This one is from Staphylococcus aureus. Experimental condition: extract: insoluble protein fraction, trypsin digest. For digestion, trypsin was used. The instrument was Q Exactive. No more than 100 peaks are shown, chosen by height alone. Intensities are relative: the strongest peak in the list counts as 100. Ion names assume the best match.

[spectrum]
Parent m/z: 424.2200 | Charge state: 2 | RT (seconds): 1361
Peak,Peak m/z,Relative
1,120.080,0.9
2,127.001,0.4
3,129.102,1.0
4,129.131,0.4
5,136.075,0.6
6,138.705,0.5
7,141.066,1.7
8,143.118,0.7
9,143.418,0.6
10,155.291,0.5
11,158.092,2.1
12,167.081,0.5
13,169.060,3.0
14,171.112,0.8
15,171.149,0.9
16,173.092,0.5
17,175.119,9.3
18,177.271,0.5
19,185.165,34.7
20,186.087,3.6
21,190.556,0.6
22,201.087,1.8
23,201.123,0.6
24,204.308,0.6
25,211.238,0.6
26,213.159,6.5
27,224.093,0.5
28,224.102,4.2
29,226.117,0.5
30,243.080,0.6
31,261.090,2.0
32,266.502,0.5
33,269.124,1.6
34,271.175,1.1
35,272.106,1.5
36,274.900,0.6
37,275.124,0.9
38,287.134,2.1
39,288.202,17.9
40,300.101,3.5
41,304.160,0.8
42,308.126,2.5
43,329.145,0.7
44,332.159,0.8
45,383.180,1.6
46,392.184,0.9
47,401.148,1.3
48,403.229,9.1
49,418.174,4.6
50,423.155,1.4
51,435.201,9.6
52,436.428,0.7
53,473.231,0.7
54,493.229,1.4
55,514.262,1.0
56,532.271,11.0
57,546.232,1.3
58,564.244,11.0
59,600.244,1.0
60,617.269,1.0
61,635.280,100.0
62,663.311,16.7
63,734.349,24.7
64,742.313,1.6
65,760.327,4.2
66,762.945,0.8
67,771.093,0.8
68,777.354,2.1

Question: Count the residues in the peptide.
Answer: 7 amino acid residues.

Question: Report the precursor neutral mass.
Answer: 846.425 Da, i.e. (m/z − 1.00728) × 2.

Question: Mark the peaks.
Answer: 175.12 y(1), 304.16 y(2), 435.20 y(3), 564.24 y(4), 635.28 y(5), 734.35 y(6), 213.16 b(2), 158.09 y(1)-NH3, 287.13 y(2)-NH3, 418.17 y(3)-NH3, 546.23 y(4)-H2O, 617.27 y(5)-H2O, 185.17 a(2), 143.12 VA-CO internal, 171.11 VA internal, 173.09 AE-CO internal, 201.09 AE internal, 243.08 EM-H2O internal, 261.09 EM internal

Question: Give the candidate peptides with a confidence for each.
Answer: {"IVAEMER": "firm, 99%"}

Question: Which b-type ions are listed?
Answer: b2.

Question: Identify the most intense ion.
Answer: m/z 635.280 corresponds to y(5), i.e. the last 5 residues (AEMER), charge 1+.

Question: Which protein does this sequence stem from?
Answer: DNA translocase FtsK (ftsK, P64164), residues 535 to 541.